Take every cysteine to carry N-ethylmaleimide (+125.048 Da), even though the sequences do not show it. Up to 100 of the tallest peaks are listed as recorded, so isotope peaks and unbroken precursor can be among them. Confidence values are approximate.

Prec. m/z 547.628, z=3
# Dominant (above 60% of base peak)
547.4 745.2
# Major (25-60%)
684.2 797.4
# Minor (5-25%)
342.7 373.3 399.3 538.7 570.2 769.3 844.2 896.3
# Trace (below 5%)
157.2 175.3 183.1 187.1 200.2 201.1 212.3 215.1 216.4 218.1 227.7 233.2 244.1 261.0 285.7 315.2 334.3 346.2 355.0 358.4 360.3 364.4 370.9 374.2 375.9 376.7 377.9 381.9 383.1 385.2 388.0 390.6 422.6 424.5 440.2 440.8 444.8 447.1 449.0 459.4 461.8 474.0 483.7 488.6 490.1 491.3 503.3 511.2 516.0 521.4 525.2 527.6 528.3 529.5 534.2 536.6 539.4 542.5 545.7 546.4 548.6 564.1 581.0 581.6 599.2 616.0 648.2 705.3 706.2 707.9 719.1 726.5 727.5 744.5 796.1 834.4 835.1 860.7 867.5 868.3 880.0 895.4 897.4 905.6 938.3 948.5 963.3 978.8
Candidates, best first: {"ARAAAENIVPNSTGAAK": "99%"}
PTMs: none; Molecular formula: C68H117N23O24; Calculated monoisotopic mass: 1639.8642 Da; Share of listed intensity explained: 56%; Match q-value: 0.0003
Peaks accounted for: b6^2 = 285.7, b7^2 = 342.7, y8^2 = 373.3, b8^2 = 399.3, y9^2 = 422.6, y5 = 447.1, y6 = 534.2, b6 = 570.2, b7 = 684.2, y8 = 745.2, b8 = 797.4, y9 = 844.2, b9 = 896.3, b9+i = 897.4

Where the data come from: Digestion protease: trypsin. Mass spectrometer: Orbitrap Fusion Lumos. Fragmentation method: HCD. Expect fragment mass errors of up to 0.5 m/z.